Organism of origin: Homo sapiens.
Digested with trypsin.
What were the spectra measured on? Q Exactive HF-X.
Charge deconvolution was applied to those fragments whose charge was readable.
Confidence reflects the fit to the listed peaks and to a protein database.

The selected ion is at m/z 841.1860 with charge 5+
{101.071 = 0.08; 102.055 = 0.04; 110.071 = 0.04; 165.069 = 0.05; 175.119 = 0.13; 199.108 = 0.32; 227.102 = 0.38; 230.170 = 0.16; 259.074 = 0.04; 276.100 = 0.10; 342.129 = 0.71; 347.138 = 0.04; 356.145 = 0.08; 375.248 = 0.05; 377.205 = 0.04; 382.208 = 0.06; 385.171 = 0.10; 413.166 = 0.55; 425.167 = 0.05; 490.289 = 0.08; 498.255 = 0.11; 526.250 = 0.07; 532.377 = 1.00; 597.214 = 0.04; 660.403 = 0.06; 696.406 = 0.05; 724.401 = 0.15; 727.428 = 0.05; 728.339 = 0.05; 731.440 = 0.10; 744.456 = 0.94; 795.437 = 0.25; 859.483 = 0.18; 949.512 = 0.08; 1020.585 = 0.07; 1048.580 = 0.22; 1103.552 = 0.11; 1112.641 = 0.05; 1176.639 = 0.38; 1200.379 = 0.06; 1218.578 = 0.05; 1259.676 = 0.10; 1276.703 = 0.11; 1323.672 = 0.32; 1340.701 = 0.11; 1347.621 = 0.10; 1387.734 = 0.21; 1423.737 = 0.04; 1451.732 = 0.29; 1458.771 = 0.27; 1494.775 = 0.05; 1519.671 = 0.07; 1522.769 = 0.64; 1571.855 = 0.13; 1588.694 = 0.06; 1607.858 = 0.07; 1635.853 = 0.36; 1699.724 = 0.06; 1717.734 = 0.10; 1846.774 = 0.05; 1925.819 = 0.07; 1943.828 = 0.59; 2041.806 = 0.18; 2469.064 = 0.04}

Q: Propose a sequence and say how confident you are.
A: (tmt)-M(ox)LPHAPGVQM(ox)QAIPEDAIPEES(ph)GDEDEDDPDK(tmt)R, probability 0.99

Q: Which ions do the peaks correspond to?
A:
175.119	y(1)
532.377	y(2)
744.456	y(4)
859.483	y(5)
1103.552	y(7)
1218.578	y(8)
1347.621	y(9)
1519.671	y(11)
2041.806	y(15)
377.205	b(1)
490.289	b(2)
724.401	b(4)
795.437	b(5)
949.512	b(7)
1048.580	b(8)
1176.639	b(9)
1323.672	b(10)
1451.732	b(11)
1522.769	b(12)
1635.853	b(13)
727.428	y(4)-NH3
1588.694	y(12)-H3PO4
1717.734	y(13)-H3PO4
1846.774	y(14)-H3PO4
1943.828	y(15)-H3PO4
2469.064	y(20)-H3PO4
660.403	b(4)-CH4SO
731.440	b(5)-CH4SO
1112.641	b(9)-CH4SO
1259.676	b(10)-CH4SO
1387.734	b(11)-CH4SO
1458.771	b(12)-CH4SO
1571.855	b(13)-CH4SO
696.406	a(4)
1020.585	a(8)
1423.737	a(11)
1494.775	a(12)
1607.858	a(13)
199.108	internal-PE-CO
227.102	internal-PE
276.100	internal-QM(ox)
342.129	internal-PED
347.138	internal-M(ox)QA
356.145	internal-PEE
382.208	internal-PGVQ
413.166	internal-PEDA
526.250	internal-PEDAI
101.071	Imm-Q
102.055	Imm-E
110.071	Imm-H
230.170	cleaved tag

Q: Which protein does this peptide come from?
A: Histone deacetylase 1 (HDAC1, Q13547), residues 372 to 404.

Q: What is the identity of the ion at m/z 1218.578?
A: The signal at m/z 1218.578 is annotated y(8): the last 8 residues (DEDDPDKR), charge 1+.